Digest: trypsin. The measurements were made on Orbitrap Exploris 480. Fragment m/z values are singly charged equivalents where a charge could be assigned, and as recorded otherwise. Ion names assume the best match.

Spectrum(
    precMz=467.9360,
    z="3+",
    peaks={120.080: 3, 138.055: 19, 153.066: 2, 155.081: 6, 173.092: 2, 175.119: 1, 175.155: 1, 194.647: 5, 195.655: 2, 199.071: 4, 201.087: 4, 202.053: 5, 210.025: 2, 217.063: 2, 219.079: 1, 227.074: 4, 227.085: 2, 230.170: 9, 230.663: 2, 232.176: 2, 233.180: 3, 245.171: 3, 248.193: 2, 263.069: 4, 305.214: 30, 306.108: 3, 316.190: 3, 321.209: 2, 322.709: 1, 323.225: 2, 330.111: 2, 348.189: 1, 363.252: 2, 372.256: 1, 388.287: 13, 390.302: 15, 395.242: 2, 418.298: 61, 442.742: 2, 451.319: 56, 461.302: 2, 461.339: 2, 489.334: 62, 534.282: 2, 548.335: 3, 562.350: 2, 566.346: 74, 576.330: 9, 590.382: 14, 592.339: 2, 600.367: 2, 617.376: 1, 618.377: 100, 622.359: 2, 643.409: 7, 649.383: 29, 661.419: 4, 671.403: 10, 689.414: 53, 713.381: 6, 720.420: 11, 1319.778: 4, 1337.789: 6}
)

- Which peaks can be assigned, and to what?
  451.319 y1 +K[+304.2071], 566.346 y2 +D, 713.381 y3 +M[+15.9949], 418.298 b1 +[+304.2071]-I, 489.334 b2 +A, 618.377 b3 +E, 689.414 b4 +A, 548.335 y2-H2O, 649.383 y3-CH4SO, 348.189 y3-H2O^2, 720.420 y4-CH4SO, 600.367 b3-H2O, 671.403 b4-H2O, 390.302 a1, 461.339 a2, 590.382 a3, 661.419 a4, 173.092 AE-CO internal, 201.087 AE internal, 219.079 AM[+15.9949] internal, 263.069 M[+15.9949]D internal, 305.214 whole tag

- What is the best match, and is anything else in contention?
  [+304.2071]-IAEAM[+15.9949]DK[+304.2071] [0.99]

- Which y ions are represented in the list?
  y1, y2 and y3.

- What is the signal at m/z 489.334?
  m/z 489.334 = b2; the first 2 residues (IA), charge 1+.

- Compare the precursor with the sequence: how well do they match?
  The theoretical value, m/z 467.9350, yields a relative error of +2.2 ppm.

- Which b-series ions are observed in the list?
  b1, b2, b3 and b4.